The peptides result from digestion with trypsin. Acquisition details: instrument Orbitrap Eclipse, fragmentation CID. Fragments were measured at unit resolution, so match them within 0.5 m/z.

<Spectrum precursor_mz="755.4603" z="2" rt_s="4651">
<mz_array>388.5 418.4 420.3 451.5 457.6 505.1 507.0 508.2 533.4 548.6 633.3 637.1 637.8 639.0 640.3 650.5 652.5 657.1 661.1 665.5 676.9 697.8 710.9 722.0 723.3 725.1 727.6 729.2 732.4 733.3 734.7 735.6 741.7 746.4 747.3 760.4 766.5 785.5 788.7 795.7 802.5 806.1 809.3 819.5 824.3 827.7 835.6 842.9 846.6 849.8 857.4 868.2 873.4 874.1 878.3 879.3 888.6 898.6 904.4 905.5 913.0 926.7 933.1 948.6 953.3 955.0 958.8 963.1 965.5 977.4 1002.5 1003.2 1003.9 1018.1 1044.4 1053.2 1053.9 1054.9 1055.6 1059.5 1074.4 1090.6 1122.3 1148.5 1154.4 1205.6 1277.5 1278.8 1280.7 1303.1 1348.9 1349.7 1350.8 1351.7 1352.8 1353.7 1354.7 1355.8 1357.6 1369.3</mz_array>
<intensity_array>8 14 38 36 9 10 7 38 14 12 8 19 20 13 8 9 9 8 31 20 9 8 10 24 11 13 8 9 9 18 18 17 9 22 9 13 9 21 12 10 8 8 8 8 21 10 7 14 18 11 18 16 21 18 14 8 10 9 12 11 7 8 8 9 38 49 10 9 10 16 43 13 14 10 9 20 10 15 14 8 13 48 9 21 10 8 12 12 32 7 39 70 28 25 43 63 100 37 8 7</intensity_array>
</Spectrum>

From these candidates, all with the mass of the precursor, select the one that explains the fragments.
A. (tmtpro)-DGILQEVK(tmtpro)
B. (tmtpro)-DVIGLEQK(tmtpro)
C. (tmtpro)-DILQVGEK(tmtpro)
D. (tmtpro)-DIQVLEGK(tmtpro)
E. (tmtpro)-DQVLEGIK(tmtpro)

Candidate D: (tmtpro)-DIQVLEGK(tmtpro). The counts of b and y ions that match are 4 for A, 6 for B, 8 for C, 13 for D and 7 for E.

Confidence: firm
Marked peaks: 420.3 [b1], 451.5 [y1], 508.2 [y2], 533.4 [b2], 633.3 [a3], 661.1 [b3], 746.4 [parent-H2O++], 760.4 [b4], 873.4 [b5], 977.4 [y6], 1002.5 [b6], 1059.5 [b7], 1090.6 [y7]